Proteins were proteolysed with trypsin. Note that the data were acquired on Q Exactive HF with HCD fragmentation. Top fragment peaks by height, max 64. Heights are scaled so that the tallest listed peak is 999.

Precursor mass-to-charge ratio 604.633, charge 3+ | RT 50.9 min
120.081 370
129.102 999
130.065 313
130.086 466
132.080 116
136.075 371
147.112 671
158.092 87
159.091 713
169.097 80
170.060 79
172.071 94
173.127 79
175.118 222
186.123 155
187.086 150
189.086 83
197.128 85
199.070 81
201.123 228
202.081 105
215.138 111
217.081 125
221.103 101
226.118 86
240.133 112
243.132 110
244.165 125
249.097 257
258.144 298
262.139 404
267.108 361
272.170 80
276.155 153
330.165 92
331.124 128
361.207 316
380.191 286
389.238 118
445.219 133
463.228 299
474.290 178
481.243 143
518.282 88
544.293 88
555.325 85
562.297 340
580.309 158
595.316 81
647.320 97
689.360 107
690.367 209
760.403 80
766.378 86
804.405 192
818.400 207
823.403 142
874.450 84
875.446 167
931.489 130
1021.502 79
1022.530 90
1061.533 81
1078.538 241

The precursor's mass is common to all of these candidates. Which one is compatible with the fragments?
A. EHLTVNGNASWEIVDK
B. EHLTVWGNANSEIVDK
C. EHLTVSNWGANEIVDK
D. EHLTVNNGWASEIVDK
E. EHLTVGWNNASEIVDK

EHLTVWGNANSEIVDK, choice B. b and y ions that find a matching peak: 9 for A, 13 for B, 8 for C, 9 for D and 11 for E.

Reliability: 99%
Fragment matches:
y1-H2O 129.102
y1-NH3 130.086
y1 147.112
W immonium 159.091
internal-GN 172.071
internal-TV-CO 173.127
internal-SE-CO 189.086
internal-LT-H2O 197.128
internal-SE-H2O 199.070
internal-TV 201.123
internal-NS 202.081
internal-LT 215.138
internal-SE 217.081
internal-EI 243.132
b2-H2O 249.097
y2 262.139
b2 267.108
internal-SEI 330.165
internal-NSE 331.124
y3 361.207
b3 380.191
b4-H2O 463.228
y4 474.290
b4 481.243
b5-H2O 562.297
b5 580.309
y6 690.367
b6 766.378
y7 804.405
b7 823.403
y8 875.446